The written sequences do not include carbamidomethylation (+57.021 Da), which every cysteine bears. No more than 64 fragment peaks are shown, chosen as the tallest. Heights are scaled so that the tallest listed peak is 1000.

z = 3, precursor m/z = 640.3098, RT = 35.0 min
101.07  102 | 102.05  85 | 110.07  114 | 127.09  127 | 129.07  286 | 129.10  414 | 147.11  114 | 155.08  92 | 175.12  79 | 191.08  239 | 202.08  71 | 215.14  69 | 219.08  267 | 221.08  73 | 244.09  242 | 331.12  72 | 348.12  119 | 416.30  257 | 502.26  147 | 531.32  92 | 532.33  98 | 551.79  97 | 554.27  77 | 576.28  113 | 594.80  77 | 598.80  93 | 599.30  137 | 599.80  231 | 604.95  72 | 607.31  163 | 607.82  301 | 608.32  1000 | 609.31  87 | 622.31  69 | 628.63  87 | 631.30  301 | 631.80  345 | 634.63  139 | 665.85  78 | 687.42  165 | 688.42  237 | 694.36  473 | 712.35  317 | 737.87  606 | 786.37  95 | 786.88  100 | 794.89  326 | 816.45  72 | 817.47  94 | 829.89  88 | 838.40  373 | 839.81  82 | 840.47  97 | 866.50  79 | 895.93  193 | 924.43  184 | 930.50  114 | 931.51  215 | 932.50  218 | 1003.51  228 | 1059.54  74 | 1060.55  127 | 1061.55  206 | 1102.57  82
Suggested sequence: AGDSNSGDIVYKGTHNQR, 0.90
Mods: none
Molecular formula: C78H123N27O30
Monoisotopic mass: 1917.8929 Da
Precursor error: +7.6 ppm
Matched intensity: 38%
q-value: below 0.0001
Peaks accounted for:
y13^2 737.87
y12^2 694.36
y15^2 838.40
y14^2 794.89
y6 712.35
b2 129.07
b3 244.09
y8 1003.51
y16^2 895.93
y17^2 924.43
y8^2 502.26
precursor-NH3^3 634.63
immonium H 110.07
a2 101.07
y9^2 551.79
y14-NH3^2 786.37
y15-NH3^2 829.89
y9 1102.57
y1 175.12
y11^2 665.85
y4 554.27
b4 331.12
Probably mixed in: M[Oxidation]AENEGVDIRK (2+, m/z 639.31): y1 147.11, b2 219.08, b3 348.12, y3 416.30, y6 687.42, y7 816.45, y8 930.50, y9 1059.54

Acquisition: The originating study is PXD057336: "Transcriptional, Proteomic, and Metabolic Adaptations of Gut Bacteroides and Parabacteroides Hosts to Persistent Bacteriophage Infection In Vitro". Peptides were produced with trypsin as the protease. The instrument in this experiment was Orbitrap Exploris 480; ions were fragmented by HCD.